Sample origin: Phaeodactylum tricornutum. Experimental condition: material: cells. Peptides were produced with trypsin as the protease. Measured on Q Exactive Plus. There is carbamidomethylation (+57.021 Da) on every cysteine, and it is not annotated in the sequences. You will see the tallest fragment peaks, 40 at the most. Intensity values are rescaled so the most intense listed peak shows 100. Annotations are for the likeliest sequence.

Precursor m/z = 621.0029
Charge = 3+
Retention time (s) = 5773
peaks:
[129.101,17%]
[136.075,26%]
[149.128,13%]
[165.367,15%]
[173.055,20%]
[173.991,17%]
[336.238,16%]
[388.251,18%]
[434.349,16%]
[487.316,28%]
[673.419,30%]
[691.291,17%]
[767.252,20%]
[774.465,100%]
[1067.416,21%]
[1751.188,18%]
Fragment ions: 388.251 y4; 487.316 y5 +V; 673.419 y7 +SV; 774.465 y8 +T; 173.055 b2 +DG; 129.101 y1-H2O
Interpretation: DGSESSGIGALLTSVVGALK (confidence 90%)
Mods: none | Molecular formula: C79H137N21O30 | Monoisotopic mass: 1859.9840 Da | Precursor error: +1.5 ppm | Intensity explained: 54% | Bonds covered: 5 of 19 | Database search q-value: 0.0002 | From protein: Uncharacterized protein (PHATRDRAFT_44430, B7FU28) | Residues: 151-170 | Observed mass: 1859.987 Da